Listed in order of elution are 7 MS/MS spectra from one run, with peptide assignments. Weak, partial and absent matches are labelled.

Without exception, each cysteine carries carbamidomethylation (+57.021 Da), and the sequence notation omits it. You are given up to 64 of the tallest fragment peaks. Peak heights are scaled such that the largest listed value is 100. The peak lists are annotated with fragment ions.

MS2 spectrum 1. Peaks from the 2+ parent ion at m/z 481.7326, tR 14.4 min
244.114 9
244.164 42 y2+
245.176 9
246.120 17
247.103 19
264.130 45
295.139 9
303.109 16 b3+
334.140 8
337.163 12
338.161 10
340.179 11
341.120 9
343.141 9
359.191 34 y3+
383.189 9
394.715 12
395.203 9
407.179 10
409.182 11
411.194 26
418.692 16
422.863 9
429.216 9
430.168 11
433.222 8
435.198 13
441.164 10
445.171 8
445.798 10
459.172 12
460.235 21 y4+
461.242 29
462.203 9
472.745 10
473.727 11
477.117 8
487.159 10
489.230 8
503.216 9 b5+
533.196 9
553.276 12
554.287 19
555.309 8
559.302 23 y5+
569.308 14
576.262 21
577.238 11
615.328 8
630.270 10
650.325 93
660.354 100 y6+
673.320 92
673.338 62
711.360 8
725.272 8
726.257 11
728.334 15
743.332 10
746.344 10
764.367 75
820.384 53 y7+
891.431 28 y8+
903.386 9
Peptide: AACTVTDPK
Match confidence: 0.99
Calculated monoisotopic mass: 961.4539 Da | Precursor error: -3.4 ppm | Explained intensity: 26% | Order taken from the database: P8-K9

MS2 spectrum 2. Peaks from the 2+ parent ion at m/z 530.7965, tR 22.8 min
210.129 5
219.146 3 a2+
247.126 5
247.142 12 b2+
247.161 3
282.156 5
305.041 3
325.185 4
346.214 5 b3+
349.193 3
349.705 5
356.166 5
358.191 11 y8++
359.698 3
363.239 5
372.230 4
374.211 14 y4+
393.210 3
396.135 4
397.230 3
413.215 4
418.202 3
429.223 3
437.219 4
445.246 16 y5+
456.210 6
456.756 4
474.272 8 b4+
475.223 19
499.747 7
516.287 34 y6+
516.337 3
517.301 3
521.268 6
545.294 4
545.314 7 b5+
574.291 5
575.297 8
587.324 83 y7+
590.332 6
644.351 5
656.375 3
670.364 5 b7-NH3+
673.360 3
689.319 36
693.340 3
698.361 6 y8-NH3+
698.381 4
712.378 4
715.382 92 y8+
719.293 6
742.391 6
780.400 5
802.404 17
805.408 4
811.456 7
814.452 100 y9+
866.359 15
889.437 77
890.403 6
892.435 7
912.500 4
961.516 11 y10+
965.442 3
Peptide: VFVQAAAGAAR
Match confidence: 0.99
Calculated monoisotopic mass: 1059.5825 Da | Precursor error: -3.8 ppm | Explained intensity: 53% | Order taken from the database: G8-R11

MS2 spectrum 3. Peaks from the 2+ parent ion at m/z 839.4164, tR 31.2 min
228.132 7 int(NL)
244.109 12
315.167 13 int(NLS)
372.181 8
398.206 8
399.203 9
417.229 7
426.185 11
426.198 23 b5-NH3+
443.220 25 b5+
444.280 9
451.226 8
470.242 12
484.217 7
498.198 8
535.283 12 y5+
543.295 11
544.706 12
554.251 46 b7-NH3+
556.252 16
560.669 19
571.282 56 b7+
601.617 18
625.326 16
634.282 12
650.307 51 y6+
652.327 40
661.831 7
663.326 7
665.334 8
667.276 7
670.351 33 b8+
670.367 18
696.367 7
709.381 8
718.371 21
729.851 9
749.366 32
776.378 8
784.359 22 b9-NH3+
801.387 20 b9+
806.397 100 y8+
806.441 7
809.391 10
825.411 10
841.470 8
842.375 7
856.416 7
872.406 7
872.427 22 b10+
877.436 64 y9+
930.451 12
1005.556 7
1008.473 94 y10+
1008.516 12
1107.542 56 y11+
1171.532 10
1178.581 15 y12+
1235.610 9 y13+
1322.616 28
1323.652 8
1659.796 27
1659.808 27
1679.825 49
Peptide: GANLSGAVMAGVDTSTAR
Match confidence: 0.99
Calculated monoisotopic mass: 1676.8152 Da | Precursor error: +1.8 ppm | Explained intensity: 52% | Order taken from the database: G1-S5, G11-V12, T14-R18

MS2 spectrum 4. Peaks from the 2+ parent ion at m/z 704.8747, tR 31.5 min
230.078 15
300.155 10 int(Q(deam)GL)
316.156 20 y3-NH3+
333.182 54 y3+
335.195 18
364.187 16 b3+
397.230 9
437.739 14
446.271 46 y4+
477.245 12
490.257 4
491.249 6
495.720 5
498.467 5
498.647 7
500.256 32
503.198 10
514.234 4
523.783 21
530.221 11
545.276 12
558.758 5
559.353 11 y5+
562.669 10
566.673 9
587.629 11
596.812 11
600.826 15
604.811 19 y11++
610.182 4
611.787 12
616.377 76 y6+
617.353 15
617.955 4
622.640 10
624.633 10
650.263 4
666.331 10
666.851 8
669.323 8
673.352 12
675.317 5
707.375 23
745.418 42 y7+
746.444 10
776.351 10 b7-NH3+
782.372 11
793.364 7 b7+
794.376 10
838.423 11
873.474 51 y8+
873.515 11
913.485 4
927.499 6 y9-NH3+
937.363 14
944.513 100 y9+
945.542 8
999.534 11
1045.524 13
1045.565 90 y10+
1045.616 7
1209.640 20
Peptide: SLYTAQQ(deam)GLISAR
Match confidence: 0.99
Calculated monoisotopic mass: 1407.7358 Da | Precursor error: -0.7 ppm | Explained intensity: 53% | Order taken from the database: S1-L2, S11-R13

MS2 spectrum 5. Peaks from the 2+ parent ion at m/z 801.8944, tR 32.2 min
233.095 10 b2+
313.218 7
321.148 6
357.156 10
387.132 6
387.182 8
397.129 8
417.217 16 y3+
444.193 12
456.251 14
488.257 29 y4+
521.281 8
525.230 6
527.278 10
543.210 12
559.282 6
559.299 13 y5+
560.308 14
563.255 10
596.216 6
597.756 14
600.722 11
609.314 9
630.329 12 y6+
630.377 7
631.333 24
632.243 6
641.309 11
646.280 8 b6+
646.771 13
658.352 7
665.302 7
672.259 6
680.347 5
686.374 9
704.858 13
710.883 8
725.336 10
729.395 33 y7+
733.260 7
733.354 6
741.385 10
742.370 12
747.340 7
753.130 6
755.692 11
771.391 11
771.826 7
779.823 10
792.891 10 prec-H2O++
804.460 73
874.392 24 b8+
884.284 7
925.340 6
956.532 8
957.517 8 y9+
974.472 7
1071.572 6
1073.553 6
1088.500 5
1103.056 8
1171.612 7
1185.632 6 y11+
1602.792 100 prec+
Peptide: MTGQLDQ(deam)VVAAANQR
Match confidence: 0.90
Close rivals: MTGQ(deam)LDQVVAAANQR (prob. 0.05)
Same sequence; the site is what is uncertain.
Calculated monoisotopic mass: 1601.7832 Da | Precursor error: -5.6 ppm | Explained intensity: 34% | Order taken from the database: M1-T2, G3-Q4, L5-D6, Q7-V8, N13-R15

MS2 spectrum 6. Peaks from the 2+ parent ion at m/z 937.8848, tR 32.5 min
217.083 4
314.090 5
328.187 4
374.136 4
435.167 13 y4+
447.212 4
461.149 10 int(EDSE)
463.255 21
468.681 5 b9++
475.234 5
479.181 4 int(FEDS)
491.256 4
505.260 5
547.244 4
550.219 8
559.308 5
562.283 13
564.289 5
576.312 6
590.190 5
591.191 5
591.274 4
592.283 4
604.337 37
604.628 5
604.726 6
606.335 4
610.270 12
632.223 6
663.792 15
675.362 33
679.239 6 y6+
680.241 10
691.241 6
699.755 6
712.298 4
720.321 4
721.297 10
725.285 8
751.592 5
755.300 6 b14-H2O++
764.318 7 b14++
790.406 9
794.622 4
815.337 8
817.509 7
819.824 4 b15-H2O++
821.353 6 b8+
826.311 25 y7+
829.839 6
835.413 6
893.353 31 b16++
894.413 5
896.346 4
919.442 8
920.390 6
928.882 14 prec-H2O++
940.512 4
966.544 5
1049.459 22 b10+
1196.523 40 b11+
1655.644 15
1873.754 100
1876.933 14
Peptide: LHAPGDDDDLFEDSEEA
Match confidence: 0.75

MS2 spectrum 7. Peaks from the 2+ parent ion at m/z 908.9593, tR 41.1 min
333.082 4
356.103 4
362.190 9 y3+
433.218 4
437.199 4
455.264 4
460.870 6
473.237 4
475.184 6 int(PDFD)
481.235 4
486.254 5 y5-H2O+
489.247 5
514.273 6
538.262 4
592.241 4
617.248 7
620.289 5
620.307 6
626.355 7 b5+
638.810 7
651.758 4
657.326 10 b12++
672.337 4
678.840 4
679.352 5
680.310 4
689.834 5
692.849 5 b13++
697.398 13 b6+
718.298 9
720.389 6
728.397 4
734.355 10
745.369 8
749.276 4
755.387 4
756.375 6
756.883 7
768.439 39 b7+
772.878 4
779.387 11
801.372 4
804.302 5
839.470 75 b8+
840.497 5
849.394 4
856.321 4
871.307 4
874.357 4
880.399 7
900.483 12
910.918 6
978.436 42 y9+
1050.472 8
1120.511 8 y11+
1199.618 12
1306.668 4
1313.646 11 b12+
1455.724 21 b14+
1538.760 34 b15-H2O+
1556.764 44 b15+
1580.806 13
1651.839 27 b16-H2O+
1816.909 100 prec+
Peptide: LRDQLAAAPDFDAATLE
Match confidence: 0.99
Calculated monoisotopic mass: 1815.9003 Da | Precursor error: +2.1 ppm | Explained intensity: 63% | Order taken from the database: L1-L5, P9-D12, L16-E17

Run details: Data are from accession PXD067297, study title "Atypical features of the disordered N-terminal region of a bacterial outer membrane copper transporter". The sample under study is from Caulobacter vibrioides NA1000. The sample was digested using trypsin. The instrument used was timsTOF Pro.